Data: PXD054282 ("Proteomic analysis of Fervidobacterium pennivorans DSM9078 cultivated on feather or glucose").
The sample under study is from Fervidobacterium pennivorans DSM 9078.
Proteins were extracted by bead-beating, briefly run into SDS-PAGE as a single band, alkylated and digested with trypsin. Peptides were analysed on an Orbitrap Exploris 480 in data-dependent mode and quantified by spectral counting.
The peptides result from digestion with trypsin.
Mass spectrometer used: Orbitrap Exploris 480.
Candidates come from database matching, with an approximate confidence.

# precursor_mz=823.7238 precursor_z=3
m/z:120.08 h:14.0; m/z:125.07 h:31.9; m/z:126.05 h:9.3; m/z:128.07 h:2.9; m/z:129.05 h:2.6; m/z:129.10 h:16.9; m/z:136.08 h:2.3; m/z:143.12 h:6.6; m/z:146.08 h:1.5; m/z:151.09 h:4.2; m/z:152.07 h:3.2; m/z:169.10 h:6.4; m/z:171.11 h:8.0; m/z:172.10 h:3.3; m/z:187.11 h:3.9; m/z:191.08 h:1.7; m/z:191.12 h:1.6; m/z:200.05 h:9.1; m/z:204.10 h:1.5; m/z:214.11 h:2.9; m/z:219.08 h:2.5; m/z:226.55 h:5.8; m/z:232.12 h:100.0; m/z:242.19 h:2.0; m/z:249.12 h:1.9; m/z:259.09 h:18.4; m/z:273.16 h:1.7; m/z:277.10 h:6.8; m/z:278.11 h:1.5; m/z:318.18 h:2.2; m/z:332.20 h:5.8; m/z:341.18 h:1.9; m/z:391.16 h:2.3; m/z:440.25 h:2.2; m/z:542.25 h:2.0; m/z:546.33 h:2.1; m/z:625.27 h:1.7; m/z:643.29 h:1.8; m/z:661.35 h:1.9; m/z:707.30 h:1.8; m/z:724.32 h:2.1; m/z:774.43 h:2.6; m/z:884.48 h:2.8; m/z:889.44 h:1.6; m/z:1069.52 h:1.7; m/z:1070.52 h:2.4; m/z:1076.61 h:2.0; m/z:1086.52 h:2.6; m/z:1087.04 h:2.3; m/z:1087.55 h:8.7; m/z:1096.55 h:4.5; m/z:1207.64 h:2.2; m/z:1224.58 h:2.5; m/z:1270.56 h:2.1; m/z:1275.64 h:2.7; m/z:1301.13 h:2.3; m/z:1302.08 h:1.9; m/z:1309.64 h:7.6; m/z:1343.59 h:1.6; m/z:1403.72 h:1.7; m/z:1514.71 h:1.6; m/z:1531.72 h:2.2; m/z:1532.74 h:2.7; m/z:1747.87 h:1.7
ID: M(ox)AITPYYASLMDPDNPKC(cam)PIR
Confidence: 55%
Alternatives: none
Neutral mass: 2468.150 Da
Fragment matches:
ion	m/z
y9	1096.55
y7	884.48
b2	219.08
immonium Y	136.08
y18++	1069.52
a2	191.08